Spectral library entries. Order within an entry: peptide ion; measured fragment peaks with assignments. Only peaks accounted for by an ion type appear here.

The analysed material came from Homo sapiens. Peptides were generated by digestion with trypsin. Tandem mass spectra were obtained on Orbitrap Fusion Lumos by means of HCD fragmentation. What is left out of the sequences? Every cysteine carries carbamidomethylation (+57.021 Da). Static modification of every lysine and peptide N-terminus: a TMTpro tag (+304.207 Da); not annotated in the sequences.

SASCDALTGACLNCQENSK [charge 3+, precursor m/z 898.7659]
{246.127, 11} int CL-CO | {274.122, 6} int CL | {275.081, 6} int NC | {289.096, 15} int CQ
{305.214, 7} tag ion | {363.097, 4} int SCD | {388.165, 10} int CLN | {390.144, 5} int TGAC
{392.246, 11} b1 | {403.139, 4} int NCQ | {451.320, 41} y1 | {463.284, 22} b2
{532.181, 4} int NCQE | {538.352, 44} y2 | {550.315, 20} b3 | {634.385, 4} y3-H2O
{635.369, 7} y3-NH3 | {652.395, 51} y3 | {710.346, 9} b4 | {763.426, 10} y4-H2O
{764.415, 8} y4-NH3 | {781.438, 42} y4 | {825.374, 61} b5 | {868.415, 4} a6
{892.471, 14} y5-NH3 | {896.411, 100} b6 | {909.497, 19} y5 | {981.499, 10} a7
{1009.495, 62} b7 | {1052.503, 5} y6-NH3 | {1069.527, 22} y6 | {1092.533, 9} b8-H2O
{1110.542, 25} b8 | {1166.544, 11} y7-NH3 | {1167.557, 19} b9 | {1183.570, 28} y7
{1210.605, 5} a10 | {1238.602, 26} b10 | {1279.630, 5} y8-NH3 | {1296.654, 8} y8
{1398.633, 8} b11 | {1456.687, 6} y9 | {1511.715, 4} b12
Certainty: 0.99

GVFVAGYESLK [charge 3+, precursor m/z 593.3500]
{120.081, 10} imm F | {136.076, 55} imm Y | {193.097, 16} int GY-CO | {221.092, 2} int GY
{265.119, 3} int YE-CO | {282.706, 2} y2²⁺ | {293.113, 5} int YE | {305.215, 6} tag ion
{362.237, 4} b1 | {433.310, 3} a2 | {451.321, 100} y1 | {461.305, 20} b2
{564.405, 31} y2 | {580.378, 3} a3 | {608.373, 54} b3 | {651.437, 31} y3
{707.442, 33} b4 | {762.469, 5} y4-H2O | {778.479, 19} b5 | {835.500, 48} b6
{970.568, 2} a7 | {998.563, 3} b7 | {1000.565, 3} y6 | {1196.628, 2} b9-H2O
{1197.629, 3} b9-H2O M+1
Certainty: 0.99

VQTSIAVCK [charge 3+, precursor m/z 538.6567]
{157.134, 1} int IA-CO | {185.128, 1} int IA | {226.164, 1} y1²⁺ | {260.107, 2} int VC
{297.666, 6} y2-NH3²⁺ | {305.214, 10} tag ion | {306.179, 26} y2²⁺ | {355.714, 3} y3²⁺
{376.288, 4} a1 | {404.283, 33} b1 | {451.321, 49} y1 | {504.347, 1} a2
{532.342, 22} b2 | {593.340, 1} y2-H2O | {594.326, 2} y2-NH3 | {605.395, 1} a3
{611.351, 100} y2 | {615.379, 11} b3-H2O | {633.390, 16} b3 | {692.427, 5} a4
{702.411, 58} b4-H2O | {710.420, 32} y3 | {720.422, 70} b4 | {781.457, 21} y4
{805.511, 5} a5 | {815.495, 8} b5-H2O | {833.506, 16} b5 | {876.547, 1} a6
{886.531, 1} b6-H2O | {894.542, 2} y5 | {904.543, 31} b6 | {1003.612, 3} b7
Certainty: 0.99

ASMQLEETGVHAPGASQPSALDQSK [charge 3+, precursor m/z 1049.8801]
{110.071, 45} imm H | {666.412, 38} y3 | {744.379, 100} b11²⁺ | {779.897, 76} b12²⁺
{1149.644, 92} y8 | {1251.624, 45} b9 | {1350.693, 91} b10 | {1589.848, 66} y13
Certainty: 0.90

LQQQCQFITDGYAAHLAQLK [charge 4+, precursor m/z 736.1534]
{110.071, 13} imm H | {120.081, 30} imm F | {136.076, 10} imm Y | {209.103, 4} int AH
{251.150, 7} int HL | {257.124, 10} int QQ | {289.096, 30} int QC | {305.214, 15} tag ion
{322.187, 5} int AHL | {390.303, 9} a1 | {393.226, 10} int AAHL | {417.155, 6} int QQC
{418.299, 81} b1 | {436.165, 10} int CQF | {451.320, 67} y1 | {507.325, 20} y6²⁺
{542.844, 9} y7²⁺ | {546.358, 100} b2 | {564.404, 32} y2 | {578.363, 6} y8²⁺
{646.420, 8} a3 | {674.416, 71} b3 | {688.405, 24} y10²⁺ | {692.463, 30} y3
{745.919, 13} y11²⁺ | {763.500, 67} y4 | {774.481, 10} a4 | {785.449, 7} b4-NH3
{796.443, 47} y12²⁺ | {802.475, 66} b4 | {852.984, 26} y13²⁺ | {876.584, 41} y5
{926.518, 18} y14²⁺ | {934.514, 5} a5 | {962.506, 19} b5 | {982.039, 7} y15-NH3²⁺
{1013.643, 27} y6 | {1084.680, 12} y7 | {1090.563, 25} b6 | {1155.716, 7} y8
{1237.635, 10} b7
Certainty: 0.99

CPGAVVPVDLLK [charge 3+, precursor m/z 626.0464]
{169.133, 28} int VP-CO | {197.128, 8} int VP | {201.123, 2} int DL-CO | {229.118, 2} int DL
{282.705, 1} y2²⁺ | {305.214, 6} tag ion | {312.155, 57} int PVD | {325.187, 2} int PGAV
{328.187, 1} int VDL | {411.224, 2} int VPVD | {425.239, 17} int PVDL | {437.252, 2} a1
{451.320, 77} y1 | {465.245, 48} b1 | {494.822, 11} y6²⁺ | {538.324, 2} int PVDLL
{564.404, 52} y2 | {619.320, 28} b3 | {662.361, 7} a4 | {677.489, 17} y3
{690.357, 100} b4 | {761.430, 10} a5 | {789.425, 94} b5 | {792.515, 41} y4
{860.500, 4} a6 | {888.494, 63} b6 | {891.584, 9} y5 | {970.623, 3} y6-H2O
{988.636, 53} y6 | {1087.700, 2} y7 | {1199.643, 3} b9
Certainty: 0.99